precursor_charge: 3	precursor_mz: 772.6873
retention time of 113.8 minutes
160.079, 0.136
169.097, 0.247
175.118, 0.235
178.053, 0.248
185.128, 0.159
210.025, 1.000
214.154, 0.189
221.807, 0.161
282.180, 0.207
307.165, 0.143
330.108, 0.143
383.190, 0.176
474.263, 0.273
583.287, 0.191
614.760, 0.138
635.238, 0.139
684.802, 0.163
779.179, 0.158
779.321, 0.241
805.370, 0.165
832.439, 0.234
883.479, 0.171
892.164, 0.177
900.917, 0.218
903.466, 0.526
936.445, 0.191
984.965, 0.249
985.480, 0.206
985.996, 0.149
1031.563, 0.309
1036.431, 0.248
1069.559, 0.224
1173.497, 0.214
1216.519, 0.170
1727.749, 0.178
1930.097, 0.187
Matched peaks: y1 175.118 | int(PAL) 282.180 | b3-H2O 330.108 | y4 474.263 | y13-NH3(2+) 779.321 | y7 805.370 | y15(2+) 900.917 | y16(2+) 936.445 | y17(2+) 984.965 | y9 1036.431 | y10 1173.497 | b15 1727.749
Assignment: MTDPALLQC[Carbamidomethyl]LHAC[Carbamidomethyl]N[Deamidated]TDIGER
Estimated confidence: highly likely
PTMs: carbamidomethylation on C9, carbamidomethylation on C13 and deamidation on N14
Explained intensity: 31%
Precursor neutral mass: 2315.040 Da
Order not shown by the fragments: M1-D3, L6-L10, A12-C13, N14-T15, I17-E19

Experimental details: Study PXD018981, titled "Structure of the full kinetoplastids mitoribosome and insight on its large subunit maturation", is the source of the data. The study's record names Leishmania tarentolae and Trypanosoma cruzi cruzi. The digestion used trypsin. Acquisition instrument: Q Exactive.